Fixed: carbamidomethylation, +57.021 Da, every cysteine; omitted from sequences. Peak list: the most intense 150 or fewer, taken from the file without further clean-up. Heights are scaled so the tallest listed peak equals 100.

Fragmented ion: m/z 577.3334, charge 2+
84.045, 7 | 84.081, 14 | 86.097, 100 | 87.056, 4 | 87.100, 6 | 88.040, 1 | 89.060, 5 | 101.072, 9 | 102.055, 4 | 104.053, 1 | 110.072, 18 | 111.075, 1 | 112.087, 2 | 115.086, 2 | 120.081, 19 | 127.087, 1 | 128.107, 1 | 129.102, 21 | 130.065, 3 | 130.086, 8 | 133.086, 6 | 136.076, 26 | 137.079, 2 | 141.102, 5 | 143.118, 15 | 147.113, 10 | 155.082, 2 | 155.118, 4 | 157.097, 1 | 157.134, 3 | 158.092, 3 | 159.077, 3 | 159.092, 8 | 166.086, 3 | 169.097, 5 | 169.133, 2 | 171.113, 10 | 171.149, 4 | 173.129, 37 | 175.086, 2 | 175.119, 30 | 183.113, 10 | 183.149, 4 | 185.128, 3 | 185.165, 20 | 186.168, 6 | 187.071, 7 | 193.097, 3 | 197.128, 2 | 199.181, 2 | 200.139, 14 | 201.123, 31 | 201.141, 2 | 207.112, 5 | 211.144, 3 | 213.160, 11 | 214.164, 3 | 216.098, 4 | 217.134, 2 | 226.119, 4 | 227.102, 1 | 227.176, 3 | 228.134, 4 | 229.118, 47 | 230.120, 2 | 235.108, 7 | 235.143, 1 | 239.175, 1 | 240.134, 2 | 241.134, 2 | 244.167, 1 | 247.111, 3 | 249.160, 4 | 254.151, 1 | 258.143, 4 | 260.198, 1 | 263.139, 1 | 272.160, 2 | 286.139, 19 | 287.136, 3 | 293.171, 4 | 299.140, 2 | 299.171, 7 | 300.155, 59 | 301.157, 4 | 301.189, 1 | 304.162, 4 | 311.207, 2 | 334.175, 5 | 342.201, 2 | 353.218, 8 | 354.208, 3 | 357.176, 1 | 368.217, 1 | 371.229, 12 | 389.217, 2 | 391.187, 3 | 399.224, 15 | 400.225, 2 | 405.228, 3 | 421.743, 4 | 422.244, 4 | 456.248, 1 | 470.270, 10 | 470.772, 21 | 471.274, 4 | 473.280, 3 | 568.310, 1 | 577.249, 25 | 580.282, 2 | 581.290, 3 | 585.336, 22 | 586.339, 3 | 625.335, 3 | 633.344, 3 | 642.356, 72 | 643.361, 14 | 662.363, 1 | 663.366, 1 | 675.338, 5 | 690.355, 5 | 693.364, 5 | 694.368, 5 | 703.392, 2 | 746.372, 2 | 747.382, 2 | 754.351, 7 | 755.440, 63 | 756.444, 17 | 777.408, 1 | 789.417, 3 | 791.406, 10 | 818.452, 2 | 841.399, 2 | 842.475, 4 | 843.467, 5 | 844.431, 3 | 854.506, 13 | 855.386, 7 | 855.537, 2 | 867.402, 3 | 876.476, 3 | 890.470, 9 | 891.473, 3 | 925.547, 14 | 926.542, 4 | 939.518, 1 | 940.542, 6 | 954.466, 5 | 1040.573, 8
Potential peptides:
  IDAVLGPAIER (secure, 99%)
Modifications: none; Calculated mass: 1152.6503 Da; Precursor error: +1.7 ppm; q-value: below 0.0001; Source protein: Oxidoreductase, aldo/keto reductase family (MXAN_6482, Q1CYB9); Position in protein: 310-320; Precursor neutral mass: 1152.652 Da
Peak assignments:
imm(E-H2O) 84.045
imm(L/I) 86.097
imm(L/I) iso1 87.100
imm(D) 88.040
imm(E) 102.055
imm(R-NH3) 112.087
int(GP-CO) 127.087
int(PA-CO) 141.102
int(AV-CO) 143.118
int(GP) 155.082
int(AI-CO) 157.134
y1-NH3 158.092
int(DA-CO) 159.077
int(PA) 169.097
int(AV) 171.113
y1 175.119
int(AI) 185.128
int(VL-CO) 185.165
int(VL-CO) iso1 186.168
int(DA) 187.071
a2 201.123
int(VL) 213.160
int(VL) iso1 214.164
int(GPA) 226.119
b2 229.118
b2 iso1 230.120
a3 272.160
int(DAV) 286.139
y2-NH3 287.136
y5 2+ 293.171
b3 300.155
b3 iso1 301.157
y2 304.162
a4 371.229
b4 399.224
b4 iso1 400.225
y4-H2O 470.270
y4-H2O iso1 471.274
y5-NH3 568.310
y5 585.336
y5 iso1 586.339
y6-NH3 625.335
y6 642.356
y6 iso1 643.361
y7 755.440
y7 iso1 756.444
y8 854.506
y9 925.547
y9 iso1 926.542
y10 1040.573

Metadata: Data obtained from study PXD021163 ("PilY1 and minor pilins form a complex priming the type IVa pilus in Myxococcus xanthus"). Source organism: Myxococcus xanthus DK 1622. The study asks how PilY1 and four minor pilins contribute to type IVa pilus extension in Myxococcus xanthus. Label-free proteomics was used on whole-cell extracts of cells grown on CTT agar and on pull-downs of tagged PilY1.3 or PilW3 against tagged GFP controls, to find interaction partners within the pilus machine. Cells lysed in 2% SLS at 95 °C, reduced (TCEP), alkylated (iodoacetamide), acetone precipitated, trypsin digested, C18 desalted; nanoLC C18 120 min gradient on Q Exactive Plus, data-dependent MS/MS, label-free quantification (iBAQ). Sample conditions: strain: DK1622 derivative. Proteins were digested with trypsin.